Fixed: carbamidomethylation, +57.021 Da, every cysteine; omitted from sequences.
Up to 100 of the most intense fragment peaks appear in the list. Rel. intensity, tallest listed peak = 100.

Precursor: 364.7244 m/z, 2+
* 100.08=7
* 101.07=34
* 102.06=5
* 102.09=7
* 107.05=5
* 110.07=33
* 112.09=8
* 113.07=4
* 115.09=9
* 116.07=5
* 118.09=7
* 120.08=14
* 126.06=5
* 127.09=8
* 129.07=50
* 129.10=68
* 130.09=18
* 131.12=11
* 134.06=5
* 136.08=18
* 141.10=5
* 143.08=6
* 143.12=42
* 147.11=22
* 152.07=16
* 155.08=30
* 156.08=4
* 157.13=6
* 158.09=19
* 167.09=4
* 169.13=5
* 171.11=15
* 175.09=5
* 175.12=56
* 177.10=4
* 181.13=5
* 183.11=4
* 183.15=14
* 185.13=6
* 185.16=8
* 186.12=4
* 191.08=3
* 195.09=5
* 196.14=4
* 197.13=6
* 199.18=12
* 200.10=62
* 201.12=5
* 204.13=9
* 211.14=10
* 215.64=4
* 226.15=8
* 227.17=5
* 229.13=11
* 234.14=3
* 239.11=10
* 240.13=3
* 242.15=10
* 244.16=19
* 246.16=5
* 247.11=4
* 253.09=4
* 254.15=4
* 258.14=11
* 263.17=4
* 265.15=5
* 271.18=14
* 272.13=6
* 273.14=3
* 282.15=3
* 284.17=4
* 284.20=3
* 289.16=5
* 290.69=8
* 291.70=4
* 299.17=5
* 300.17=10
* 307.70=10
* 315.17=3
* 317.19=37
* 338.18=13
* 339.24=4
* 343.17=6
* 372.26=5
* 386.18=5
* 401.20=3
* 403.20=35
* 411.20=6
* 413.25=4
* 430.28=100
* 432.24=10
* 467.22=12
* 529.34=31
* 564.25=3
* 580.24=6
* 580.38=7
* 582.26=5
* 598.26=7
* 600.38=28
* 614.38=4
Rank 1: GAAVIAAR
Estimated confidence: near certain, 99%
Other candidates: -
Elemental formula: C31H57N11O9 | Calculated mass: 727.4341 Da | Matched intensity: 40% | Backbone bonds with an ion: 6 of 7 | Observed mass: 727.434 Da | Residues whose order the peaks leave open: G1-A2
Peak identities: 101.07 a2; 112.09 imm R-17; 129.07 b2; 158.09 y1-17; 175.12 y1; 200.10 b3; 215.64 y4^2; 229.13 y2-17; 242.15 int AAV; 246.16 y2; 271.18 a4; 284.20 int AVI; 299.17 b4; 300.17 y3-17; 317.19 y3; 413.25 y4-17; 430.28 y4; 529.34 y5; 600.38 y6

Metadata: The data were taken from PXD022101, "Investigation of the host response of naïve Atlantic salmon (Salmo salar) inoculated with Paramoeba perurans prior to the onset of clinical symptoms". organism=Salmo salar. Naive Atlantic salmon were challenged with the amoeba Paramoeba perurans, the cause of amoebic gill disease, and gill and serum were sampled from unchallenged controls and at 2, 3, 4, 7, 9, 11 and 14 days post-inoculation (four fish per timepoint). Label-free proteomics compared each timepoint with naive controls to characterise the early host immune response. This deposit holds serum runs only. Digest: trypsin. Instrument and fragmentation method: Q Exactive, HCD.